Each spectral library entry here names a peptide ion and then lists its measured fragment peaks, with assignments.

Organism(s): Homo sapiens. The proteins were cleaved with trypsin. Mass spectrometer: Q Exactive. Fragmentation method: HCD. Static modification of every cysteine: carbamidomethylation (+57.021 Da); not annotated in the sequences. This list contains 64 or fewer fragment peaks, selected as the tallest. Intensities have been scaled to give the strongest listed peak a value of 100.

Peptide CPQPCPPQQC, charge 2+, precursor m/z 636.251
92.664	17	?
101.071	38	Imm-Q
102.055	9	?
110.071	29	?
115.087	26	?
120.081	12	?
126.055	10	?
127.086	21	?
129.066	16	?
129.102	24	?
133.043	32	a1
136.076	22	?
147.076	14	?
147.113	9	?
155.081	19	?
162.022	28	?
175.119	45	?
179.048	73	y1
181.061	13	?
195.112	11	?
212.139	32	?
223.106	17	?
226.118	58	?
244.074	9	?
244.129	26	?
250.618	18	?
258.090	24	b2
272.171	11	?
283.139	10	?
289.097	63	y2-H2O
290.079	52	y2-NH3
298.139	10	?
307.107	18	y2
308.121	9	?
323.169	44	int. PQP
340.199	10	?
369.122	15	b3-NH3
369.220	10	?
386.150	57	b3
401.112	10	?
434.207	9	?
451.225	15	?
483.201	21	b4
516.292	16	?
520.776	30	?
532.218	12	y4
564.740	10	?
578.305	10	?
580.255	17	int. PQPCP
586.252	48	?
586.760	51	?
615.233	10	a5
629.275	40	y5
632.309	10	?
643.231	100	b5
740.284	15	b6
748.401	21	?
752.895	10	?
768.368	20	?
812.372	13	?
813.345	9	?
876.396	11	?
933.125	10	?
965.386	13	b8
Est. probability: 99%

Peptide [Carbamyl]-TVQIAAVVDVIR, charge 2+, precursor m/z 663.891
92.665	11	?
101.070	17	Imm-Q
120.080	67	?
126.994	7	?
129.101	17	?
130.065	20	?
133.085	46	?
136.075	29	?
141.102	8	?
145.060	9	b1
147.111	19	?
156.101	9	?
159.090	48	?
166.085	15	?
173.127	19	?
175.118	17	y1
177.111	16	?
183.148	18	?
185.164	9	?
197.127	7	?
199.179	10	?
201.104	8	?
201.122	100	?
213.158	7	?
214.154	8	?
215.139	8	?
226.117	48	b2-H2O
228.133	37	?
229.116	8	?
242.148	15	int. AAV
244.127	19	b2
249.158	17	?
258.143	12	?
261.154	15	?
263.137	8	?
277.152	11	?
314.133	8	?
329.180	19	?
339.200	10	?
357.248	28	?
360.151	8	?
371.209	9	?
372.185	27	b3
387.270	23	y3
398.161	12	?
485.268	15	b4
511.247	7	?
533.318	8	y10-H2O²⁺
556.304	7	b5
601.362	21	y5
632.327	8	?
700.429	22	y6
732.379	12	?
741.407	29	?
771.466	40	y7
772.460	13	?
812.437	9	?
842.505	88	y8
845.468	9	?
955.591	42	y9
957.575	8	?
992.528	9	?
1083.632	11	?
1099.583	7	?
Est. probability: 90%

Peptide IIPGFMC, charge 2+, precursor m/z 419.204
66.122	3	?
70.065	10	Imm-P
71.086	5	?
81.638	3	?
84.081	3	?
85.101	3	?
86.097	100	Imm-L/I
88.622	3	?
89.060	4	?
90.000	4	?
92.663	9	?
104.053	16	Imm-M
116.016	8	?
120.081	25	Imm-F
123.429	2	?
128.645	3	?
129.101	3	?
132.101	3	?
133.043	24	Imm-C(cam)
147.113	3	?
149.023	8	?
155.081	57	int. PG
162.021	21	?
179.048	84	y1
187.108	5	?
199.180	59	a2
205.098	3	int. GF
227.174	8	b2
245.576	3	?
251.120	4	?
274.154	12	?
302.149	79	int. PGF
310.089	18	y2
357.190	7	?
404.668	3	?
405.193	11	?
415.236	4	?
428.937	3	?
433.189	6	int. PGFM
457.152	3	y3
511.450	3	?
518.275	3	?
611.229	6	y5
Est. probability: 90%